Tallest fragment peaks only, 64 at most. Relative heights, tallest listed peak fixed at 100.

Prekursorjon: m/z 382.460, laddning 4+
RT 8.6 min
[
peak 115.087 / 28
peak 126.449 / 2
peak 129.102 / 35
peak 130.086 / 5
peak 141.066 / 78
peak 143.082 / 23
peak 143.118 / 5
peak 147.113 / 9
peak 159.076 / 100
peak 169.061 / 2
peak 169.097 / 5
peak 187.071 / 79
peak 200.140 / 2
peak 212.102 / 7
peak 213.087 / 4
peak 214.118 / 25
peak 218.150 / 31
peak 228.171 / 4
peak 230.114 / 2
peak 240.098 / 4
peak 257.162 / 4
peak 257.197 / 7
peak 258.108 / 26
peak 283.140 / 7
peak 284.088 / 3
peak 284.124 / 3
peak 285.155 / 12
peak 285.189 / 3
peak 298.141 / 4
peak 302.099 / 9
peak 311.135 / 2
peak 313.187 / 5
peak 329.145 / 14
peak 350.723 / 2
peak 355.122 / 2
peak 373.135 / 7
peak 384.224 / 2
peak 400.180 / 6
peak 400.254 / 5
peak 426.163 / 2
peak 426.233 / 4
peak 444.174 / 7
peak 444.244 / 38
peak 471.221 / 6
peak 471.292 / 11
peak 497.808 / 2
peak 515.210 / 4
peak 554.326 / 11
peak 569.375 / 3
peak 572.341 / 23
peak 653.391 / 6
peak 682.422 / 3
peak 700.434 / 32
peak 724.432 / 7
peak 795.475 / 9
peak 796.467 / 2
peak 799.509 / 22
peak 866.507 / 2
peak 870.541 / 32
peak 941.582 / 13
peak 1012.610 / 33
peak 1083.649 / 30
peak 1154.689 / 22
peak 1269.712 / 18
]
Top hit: ADADAAAAAVKKPEAK (very high)
Modified residues: none | Backbone bonds with an ion: 13 of 15 | Organism: Sordaria macrospora
Marked peaks:
internal-AA-CO	115.087
y1-H2O	129.102
y1-NH3	130.086
internal-AA	143.082
y1	147.113
a2	159.076
b2-H2O	169.061
b2	187.071
y2-H2O	200.140
internal-AAA	214.118
y2	218.150
internal-VK	228.171
a3	230.114
b3-H2O	240.098
internal-KK	257.197
b3	258.108
internal-AAAA	285.155
internal-PEA	298.141
internal-DAD	302.099
internal-AAAV	313.187
internal-ADAA	329.145
y6(2+)	350.723
b4-H2O	355.122
b4	373.135
y7(2+)	400.254
b5-H2O	426.163
y4-H2O	426.233
b5	444.174
y4	444.244
y9(2+)	471.292
y10-H2O(2+)	497.808
b6	515.210
y5-H2O	554.326
y5	572.341
y6-H2O	682.422
y6	700.434
y7	799.509
y8	870.541
y9	941.582
y10	1012.610
y11	1083.649
y12	1154.689
y13	1269.712

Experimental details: The sample derives from Sordaria macrospora. The sample: strain: R19027 (wild type); genotype: wild type; genome: PRJNA391581; material: mycelium; time: 7 days; medium: BMM liquid medium; method: trypsin digestion, pH 8. Peptides were generated by digestion with trypsin.